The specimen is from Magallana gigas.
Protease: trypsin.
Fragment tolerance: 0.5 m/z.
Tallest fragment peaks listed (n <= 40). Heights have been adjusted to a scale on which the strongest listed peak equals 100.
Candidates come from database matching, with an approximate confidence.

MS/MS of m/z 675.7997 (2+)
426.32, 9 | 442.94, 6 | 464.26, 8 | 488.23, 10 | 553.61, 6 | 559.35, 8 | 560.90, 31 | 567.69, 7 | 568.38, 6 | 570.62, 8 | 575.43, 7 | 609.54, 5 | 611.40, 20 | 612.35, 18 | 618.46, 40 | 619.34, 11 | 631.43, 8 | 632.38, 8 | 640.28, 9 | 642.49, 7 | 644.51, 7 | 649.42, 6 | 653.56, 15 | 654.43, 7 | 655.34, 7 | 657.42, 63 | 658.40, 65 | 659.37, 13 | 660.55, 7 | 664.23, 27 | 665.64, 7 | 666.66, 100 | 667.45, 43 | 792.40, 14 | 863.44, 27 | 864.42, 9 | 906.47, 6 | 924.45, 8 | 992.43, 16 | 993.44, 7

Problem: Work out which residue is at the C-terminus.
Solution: Arginine (R).

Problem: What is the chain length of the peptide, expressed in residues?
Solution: Its length is 11 residues.

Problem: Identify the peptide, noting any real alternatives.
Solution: DDKEAQSIC[+57.0215]ER
Match confidence: confident

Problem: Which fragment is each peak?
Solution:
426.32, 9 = n/a | 442.94, 6 = n/a | 464.26, 8 = y3 | 488.23, 10 = b4 | 553.61, 6 = n/a | 559.35, 8 = n/a | 560.90, 31 = y9^2 | 567.69, 7 = n/a | 568.38, 6 = n/a | 570.62, 8 = n/a | 575.43, 7 = n/a | 609.54, 5 = n/a | 611.40, 20 = n/a | 612.35, 18 = n/a | 618.46, 40 = y10^2 | 619.34, 11 = n/a | 631.43, 8 = n/a | 632.38, 8 = n/a | 640.28, 9 = n/a | 642.49, 7 = n/a | 644.51, 7 = n/a | 649.42, 6 = n/a | 653.56, 15 = n/a | 654.43, 7 = n/a | 655.34, 7 = n/a | 657.42, 63 = n/a | 658.40, 65 = n/a | 659.37, 13 = n/a | 660.55, 7 = n/a | 664.23, 27 = y5 | 665.64, 7 = n/a | 666.66, 100 = precursor-H2O^2 | 667.45, 43 = n/a | 792.40, 14 = y6 | 863.44, 27 = y7 | 864.42, 9 = y7+i | 906.47, 6 = n/a | 924.45, 8 = n/a | 992.43, 16 = y8 | 993.44, 7 = y8+i

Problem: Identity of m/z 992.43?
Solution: What appears at m/z 992.43 is y8, namely the last 8 residues (EAQSICER), charge 1+.

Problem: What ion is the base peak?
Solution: The signal at m/z 666.66 corresponds to precursor-H2O^2, namely the whole peptide after loss of water.

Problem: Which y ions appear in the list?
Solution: y3, y5, y6, y7, y8, y9 and y10.

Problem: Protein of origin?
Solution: AP complex subunit beta (A0A8W8MUL7), residues 259 to 269; it is shared, with other genes numbering 2.